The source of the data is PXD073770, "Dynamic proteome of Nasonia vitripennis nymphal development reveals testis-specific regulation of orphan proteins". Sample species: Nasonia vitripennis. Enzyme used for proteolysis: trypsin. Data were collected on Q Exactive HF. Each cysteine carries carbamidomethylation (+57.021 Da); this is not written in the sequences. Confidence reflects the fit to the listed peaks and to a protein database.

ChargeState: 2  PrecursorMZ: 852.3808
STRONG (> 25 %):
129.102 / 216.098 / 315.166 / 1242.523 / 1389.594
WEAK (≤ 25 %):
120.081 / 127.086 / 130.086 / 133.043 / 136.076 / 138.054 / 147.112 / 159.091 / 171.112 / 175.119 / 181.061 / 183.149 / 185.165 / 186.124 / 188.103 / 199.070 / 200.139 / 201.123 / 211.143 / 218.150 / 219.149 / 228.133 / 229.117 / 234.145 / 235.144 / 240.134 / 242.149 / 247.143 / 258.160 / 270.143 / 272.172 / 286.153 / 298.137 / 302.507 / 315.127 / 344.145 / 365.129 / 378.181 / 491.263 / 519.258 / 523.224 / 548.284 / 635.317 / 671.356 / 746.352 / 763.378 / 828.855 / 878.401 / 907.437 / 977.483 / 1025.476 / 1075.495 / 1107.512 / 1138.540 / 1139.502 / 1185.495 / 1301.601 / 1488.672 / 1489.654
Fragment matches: 147.112 y1, 218.150 y2, 378.181 y3, 491.263 y4, 548.284 y5, 635.317 y6, 763.378 y7, 878.401 y8, 1025.476 y9, 1185.495 y10, 1242.523 y11, 1389.594 y12, 1488.672 y13, 216.098 b2, 315.166 b3, 519.258 b5, 129.102 y1-H2O, 130.086 y1-NH3, 200.139 y2-H2O, 201.123 y2-NH3, 746.352 y7-NH3, 199.070 b2-NH3, 298.137 b3-NH3, 188.103 a2, 171.112 int GI, 219.149 int VF-CO, 228.133 int QV, 247.143 int VF, 365.129 int FGC, 120.081 imm F, 133.043 imm C(cam)
Putative IDs:
* SQVFGCFDQSGICAK	almost certain
Mods: only the fixed ones | Elemental formula: C72H110N20O24S2 | Calculated monoisotopic mass: 1702.7443 Da | Backbone bonds with an ion: 13 of 14 | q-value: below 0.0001 | Species: Nasonia vitripennis | Measured neutral mass: 1702.747 Da